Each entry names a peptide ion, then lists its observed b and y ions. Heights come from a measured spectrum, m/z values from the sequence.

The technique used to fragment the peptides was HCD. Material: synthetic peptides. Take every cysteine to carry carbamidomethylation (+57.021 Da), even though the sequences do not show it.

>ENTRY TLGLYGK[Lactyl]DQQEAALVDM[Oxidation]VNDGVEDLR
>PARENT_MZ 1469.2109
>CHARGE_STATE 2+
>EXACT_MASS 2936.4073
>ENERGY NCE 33
m/z	Abund	label
288.203	1.00	y2
688.362	0.94	y6
1278.563	0.36	y11
272.160	0.30	b3
917.432	0.26	y8
175.119	0.21	y1
1377.631	0.20	y12
532.273	0.20	y4
1016.501	0.20	y9
1163.536	0.18	y10
385.245	0.15	b4
1490.716	0.15	y13
403.230	0.14	y3
803.389	0.14	y7
1761.832	0.13	y16

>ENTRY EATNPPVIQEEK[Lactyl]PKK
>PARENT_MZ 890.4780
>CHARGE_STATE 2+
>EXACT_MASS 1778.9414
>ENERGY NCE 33
m/z	Abund	label
682.893	1.00	y11^2
1364.778	0.54	y11
1267.726	0.40	y10
372.261	0.18	y3
1071.604	0.13	y8
958.520	0.10	y7
201.087	0.09	b2
634.366	0.09	y10^2
830.462	0.08	y6
1170.673	0.06	y9
302.135	0.06	b3
572.377	0.06	y4
147.113	0.06	y1
416.178	0.05	b4
701.419	0.04	y5
1478.821	0.03	y12

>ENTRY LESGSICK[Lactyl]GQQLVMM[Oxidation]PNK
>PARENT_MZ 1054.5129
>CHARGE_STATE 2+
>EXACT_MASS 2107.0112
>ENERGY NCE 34
m/z	Abund	label
358.208	1.00	y3
735.353	0.49	y6
1161.575	0.32	y10
848.437	0.27	y7
636.284	0.21	y5
505.244	0.20	y4
243.134	0.19	b2
147.113	0.14	y1
261.156	0.14	y2

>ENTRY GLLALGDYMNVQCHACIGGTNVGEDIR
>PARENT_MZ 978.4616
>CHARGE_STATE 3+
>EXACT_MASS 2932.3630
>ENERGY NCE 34
m/z	Abund	label
288.203	1.00	y2
284.197	0.82	b3
1017.496	0.59	y10
1290.611	0.51	y12
355.234	0.45	b4
175.119	0.41	y1
1361.648	0.40	y13
1233.533	0.33	y22^2
171.113	0.29	b2
1498.707	0.26	y14
1658.737	0.25	y15
589.294	0.21	y5
1130.580	0.21	y11
1147.509	0.15	y20^2
960.474	0.14	y9
1000.457	0.14	y18^2
1290.075	0.12	y23^2
1786.796	0.12	y16
1065.978	0.11	y19^2
903.453	0.09	y8
749.857	0.09	y14^2
943.436	0.09	y17^2
1066.490	0.08	b20^2
829.872	0.08	y15^2
688.362	0.07	y6
802.405	0.07	y7
1325.594	0.06	y24^2
403.230	0.05	y3
532.273	0.05	y4
1435.671	0.05	b13
1205.023	0.05	y21^2
468.318	0.04	b5

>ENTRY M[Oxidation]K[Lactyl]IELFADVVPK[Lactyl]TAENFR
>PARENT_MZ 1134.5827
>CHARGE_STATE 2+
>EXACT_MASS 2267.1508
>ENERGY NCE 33
m/z	Abund	label
1034.526	1.00	y8
1133.595	0.18	y9
737.358	0.13	y6
636.310	0.09	y5
436.230	0.08	y3
175.119	0.08	y1
565.273	0.04	y4
937.474	0.03	y7
322.187	0.03	y2
1135.570	0.02	b9
461.243	0.01	b3
590.285	0.01	b4

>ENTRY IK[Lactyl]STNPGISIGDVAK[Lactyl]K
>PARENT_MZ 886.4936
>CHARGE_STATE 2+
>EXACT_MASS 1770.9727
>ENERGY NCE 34
m/z	Abund	label
1156.657	1.00	y11
314.207	0.50	b2
889.499	0.42	y8
1458.780	0.31	y14
689.383	0.25	y6
401.239	0.21	b3
347.229	0.15	y2
517.334	0.15	y4
1059.604	0.13	y10
147.113	0.12	y1
418.266	0.10	y3
802.467	0.09	y7
578.832	0.09	y11^2
616.330	0.08	b5
1270.700	0.08	y12
1002.583	0.07	y9
1371.748	0.07	y13
632.361	0.05	y5
883.488	0.03	b8
713.383	0.03	b6

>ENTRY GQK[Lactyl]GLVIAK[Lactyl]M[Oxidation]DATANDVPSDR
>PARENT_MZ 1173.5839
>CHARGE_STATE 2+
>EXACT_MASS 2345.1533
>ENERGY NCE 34
m/z	Abund	label
474.231	1.00	y4
573.299	0.69	y5
175.119	0.50	y1
1045.491	0.30	y10
386.203	0.28	b3
1691.791	0.25	y15
556.309	0.19	b5
1160.518	0.18	y11
1578.706	0.18	y14
974.454	0.18	y9
873.406	0.16	y8
443.225	0.14	b4
655.377	0.14	b6
1790.859	0.14	y16
802.369	0.10	y7